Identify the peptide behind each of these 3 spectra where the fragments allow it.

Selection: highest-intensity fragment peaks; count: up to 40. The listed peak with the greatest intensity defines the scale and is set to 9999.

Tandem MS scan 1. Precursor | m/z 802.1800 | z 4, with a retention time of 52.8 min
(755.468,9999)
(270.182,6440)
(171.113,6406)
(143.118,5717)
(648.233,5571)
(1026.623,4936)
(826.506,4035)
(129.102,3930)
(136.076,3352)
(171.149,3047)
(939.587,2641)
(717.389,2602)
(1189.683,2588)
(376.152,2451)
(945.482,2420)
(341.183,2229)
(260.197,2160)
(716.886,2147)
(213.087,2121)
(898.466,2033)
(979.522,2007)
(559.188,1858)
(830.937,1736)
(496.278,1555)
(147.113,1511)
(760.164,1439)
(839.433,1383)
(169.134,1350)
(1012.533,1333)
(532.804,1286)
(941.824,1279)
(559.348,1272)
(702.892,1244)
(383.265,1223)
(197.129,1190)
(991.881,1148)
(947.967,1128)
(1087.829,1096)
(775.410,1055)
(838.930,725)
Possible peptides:
- AVVLMSHLGRPDGVPM[+15.9949]PDKYSLAPVAVELK	strong, 90%
Chemical formula: C144H237N37O41S2 | Precursor mass error: -4.1 ppm | Stretches of unproven order: A1-V2, M5-R10, P11-V14, P15-M16, P17-K19, P24-V25, A26-E28
Annotation:
(755.468,9999) y7
(270.182,6440) b3
(171.113,6406) b2
(143.118,5717) a2
(648.233,5571) ?
(1026.623,4936) y10
(826.506,4035) y8
(129.102,3930) y1-H2O
(136.076,3352) Imm-Y
(171.149,3047) ?
(939.587,2641) y9
(717.389,2602) b14++ isotope
(1189.683,2588) y11
(376.152,2451) ?
(945.482,2420) ?
(341.183,2229) int PDK
(260.197,2160) y2
(716.886,2147) b14++
(213.087,2121) int PD
(898.466,2033) ?
(979.522,2007) y27+++
(559.188,1858) ?
(830.937,1736) ?
(496.278,1555) int PVAVE
(147.113,1511) y1
(760.164,1439) ?
(839.433,1383) b16++ isotope
(169.134,1350) int VP-CO
(1012.533,1333) y28+++
(532.804,1286) b10++
(941.824,1279) y26+++
(559.348,1272) y5
(702.892,1244) ?
(383.265,1223) b4
(197.129,1190) int VP
(991.881,1148) ?
(947.967,1128) ?
(1087.829,1096) ?
(775.410,1055) ?
(838.930,725) b16++

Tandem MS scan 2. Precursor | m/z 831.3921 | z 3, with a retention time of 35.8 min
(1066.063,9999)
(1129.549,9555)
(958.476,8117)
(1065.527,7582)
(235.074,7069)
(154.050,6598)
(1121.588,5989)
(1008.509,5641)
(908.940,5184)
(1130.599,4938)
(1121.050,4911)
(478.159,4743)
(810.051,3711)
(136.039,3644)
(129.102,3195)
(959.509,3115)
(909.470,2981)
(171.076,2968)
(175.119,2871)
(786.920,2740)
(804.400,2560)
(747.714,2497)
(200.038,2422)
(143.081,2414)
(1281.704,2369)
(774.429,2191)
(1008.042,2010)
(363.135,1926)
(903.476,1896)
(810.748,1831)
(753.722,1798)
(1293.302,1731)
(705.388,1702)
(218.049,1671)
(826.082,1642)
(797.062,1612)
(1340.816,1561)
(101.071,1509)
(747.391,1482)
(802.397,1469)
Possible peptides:
- SM[+15.9949]QDVVEDYKSKYEDEINKR	strong, 90%
Chemical formula: C105H166N28O40S | Precursor mass error: +0.3 ppm | Stretches of unproven order: S1-M2, E7-D8, Y9-K19
Annotation:
(1066.063,9999) ?
(1129.549,9555) y18++
(958.476,8117) y15++
(1065.527,7582) y17++
(235.074,7069) b2
(154.050,6598) ?
(1121.588,5989) ?
(1008.509,5641) ?
(908.940,5184) y14++
(1130.599,4938) ?
(1121.050,4911) y18-NH3++
(478.159,4743) b4
(810.051,3711) ?
(136.039,3644) ?
(129.102,3195) ?
(959.509,3115) ?
(909.470,2981) ?
(171.076,2968) b2-CH4SO
(175.119,2871) y1
(786.920,2740) y12++
(804.400,2560) ?
(747.714,2497) ?
(200.038,2422) ?
(143.081,2414) ?
(1281.704,2369) ?
(774.429,2191) ?
(1008.042,2010) ?
(363.135,1926) b3
(903.476,1896) ?
(810.748,1831) ?
(753.722,1798) ?
(1293.302,1731) ?
(705.388,1702) ?
(218.049,1671) ?
(826.082,1642) ?
(797.062,1612) ?
(1340.816,1561) ?
(101.071,1509) Imm-Q
(747.391,1482) ?
(802.397,1469) ?

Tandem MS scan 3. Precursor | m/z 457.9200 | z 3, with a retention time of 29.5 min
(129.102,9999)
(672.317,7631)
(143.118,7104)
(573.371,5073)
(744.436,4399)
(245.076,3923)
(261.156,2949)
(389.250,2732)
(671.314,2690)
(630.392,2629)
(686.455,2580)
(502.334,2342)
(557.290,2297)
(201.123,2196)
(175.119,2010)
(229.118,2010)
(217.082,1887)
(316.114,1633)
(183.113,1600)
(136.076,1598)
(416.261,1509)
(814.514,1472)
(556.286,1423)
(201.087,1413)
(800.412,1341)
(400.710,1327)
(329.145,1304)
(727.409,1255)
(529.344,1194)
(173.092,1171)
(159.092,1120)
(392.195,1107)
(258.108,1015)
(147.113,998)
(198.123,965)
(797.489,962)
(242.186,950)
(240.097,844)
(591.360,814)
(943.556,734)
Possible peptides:
- LDEAEQIALKGGK	weak, 50%
- LDEAEQLALKGGK	weak, 50%
Annotation (first sequence):
(129.102,9999) y1-H2O
(672.317,7631) ?
(143.118,7104) ?
(573.371,5073) y6
(744.436,4399) ?
(245.076,3923) ?
(261.156,2949) y3
(389.250,2732) y4
(671.314,2690) ?
(630.392,2629) ?
(686.455,2580) y7
(502.334,2342) y5
(557.290,2297) ?
(201.123,2196) a2
(175.119,2010) ?
(229.118,2010) b2
(217.082,1887) ?
(316.114,1633) int DEA
(183.113,1600) ?
(136.076,1598) ?
(416.261,1509) ?
(814.514,1472) y8
(556.286,1423) ?
(201.087,1413) ?
(800.412,1341) ?
(400.710,1327) ?
(329.145,1304) int AEQ
(727.409,1255) ?
(529.344,1194) ?
(173.092,1171) ?
(159.092,1120) ?
(392.195,1107) ?
(258.108,1015) ?
(147.113,998) y1
(198.123,965) ?
(797.489,962) y8-NH3
(242.186,950) ?
(240.097,844) ?
(591.360,814) ?
(943.556,734) y9

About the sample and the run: Sampled organism(s): Homo sapiens. Peptides were generated by digestion with trypsin. Spectra were acquired by HCD fragmentation.